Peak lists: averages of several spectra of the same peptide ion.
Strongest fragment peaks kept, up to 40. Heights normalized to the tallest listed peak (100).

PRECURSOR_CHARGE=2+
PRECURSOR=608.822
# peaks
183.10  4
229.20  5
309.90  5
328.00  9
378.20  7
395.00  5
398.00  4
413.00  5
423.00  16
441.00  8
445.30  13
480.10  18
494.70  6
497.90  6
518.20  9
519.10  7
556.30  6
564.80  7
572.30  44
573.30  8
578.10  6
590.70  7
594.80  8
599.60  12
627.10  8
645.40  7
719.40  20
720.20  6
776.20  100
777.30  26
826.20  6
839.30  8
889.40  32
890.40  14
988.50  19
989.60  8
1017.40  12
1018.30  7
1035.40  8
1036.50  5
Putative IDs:
  EVVIGFGHPVY | 99%
Calculated mass: 1215.6288 Da
Intensity explained: 85%
Bond coverage: 7 of 10
Organism: Escherichia coli
Order not shown by the fragments: E1-V2, G7-H8, P9-V10
Matched peaks: y7 (776.20); y5 (572.30); y8 (889.40); y7 isotope (777.30); y6 (719.40); y9 (988.50); b5-H2O (480.10); b4-H2O (423.00); y8 isotope (890.40); y8^2 (445.30); precursor-H2O^2 (599.60); b10-H2O (1017.40); b3 (328.00); b10^2 (518.20); b10 (1035.40); b4 (441.00); y9 isotope (989.60); b6-H2O (627.10); b8 (839.30); y5 isotope (573.30); b10-H2O isotope (1018.30); b6 (645.40); y3 (378.20); y9^2 (494.70); b10 isotope (1036.50); b3-H2O (309.90); b2 (229.20)

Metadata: Sample source (organism): Escherichia coli. Fragmented using CID. Fragment masses are of low resolution, good to about 0.5 m/z.